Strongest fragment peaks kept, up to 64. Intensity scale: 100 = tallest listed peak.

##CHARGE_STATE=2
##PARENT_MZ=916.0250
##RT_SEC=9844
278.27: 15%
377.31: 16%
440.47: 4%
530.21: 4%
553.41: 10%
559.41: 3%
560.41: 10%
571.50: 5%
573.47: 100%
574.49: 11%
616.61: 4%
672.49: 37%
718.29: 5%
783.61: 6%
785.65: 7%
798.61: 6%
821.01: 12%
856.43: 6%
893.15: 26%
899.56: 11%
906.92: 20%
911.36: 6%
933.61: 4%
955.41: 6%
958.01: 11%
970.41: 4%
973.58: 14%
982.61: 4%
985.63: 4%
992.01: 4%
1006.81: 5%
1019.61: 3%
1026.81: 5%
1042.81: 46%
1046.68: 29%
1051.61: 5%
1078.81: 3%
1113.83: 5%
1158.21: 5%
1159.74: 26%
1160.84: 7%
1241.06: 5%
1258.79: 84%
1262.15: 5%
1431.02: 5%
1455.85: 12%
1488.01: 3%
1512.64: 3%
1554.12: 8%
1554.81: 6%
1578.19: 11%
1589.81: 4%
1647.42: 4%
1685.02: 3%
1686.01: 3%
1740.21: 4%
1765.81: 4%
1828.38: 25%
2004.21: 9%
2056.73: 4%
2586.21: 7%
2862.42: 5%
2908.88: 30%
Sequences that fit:
1. AITDGIFAQEIVPVVMK - confident, 99%
Mods: none | Precursor error: +21.5 ppm | Intensity explained: 60% | Protein match: Acetyl-CoA acetyltransferase (dnl_51930, A0A975BCR7) | Taxon: Desulfonema limicola | Neutral mass: 1830.035 Da | Residues whose order the peaks leave open: A1-D4, G5-I6, Q9-E10, P13-V14
Fragment assignments: y2+ (278.27); y3+ (377.31); y5+ (573.47); y6+ (672.49); y7+ (785.65); y9+ (1042.81); y10+ (1113.83); y13+ (1431.02); b6+ (571.50); b10+ (1046.68); b11+ (1159.74); b12+ (1258.79); b15+ (1554.12); b16+ (1685.02); b5-H2O+ (440.47); b6-H2O+ (553.41); b9-H2O+ (899.56); precursor-H2O++ (906.92); y5+ M+1 (574.49); b11+ M+1 (1160.84); b16+ M+1 (1686.01)

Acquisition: Taxon: Desulfonema limicola str. Jadebusen. Protease: trypsin. Note that the instrument was Bruker Daltonics amaZon series. Fragment m/z values are accurate only to about 0.5.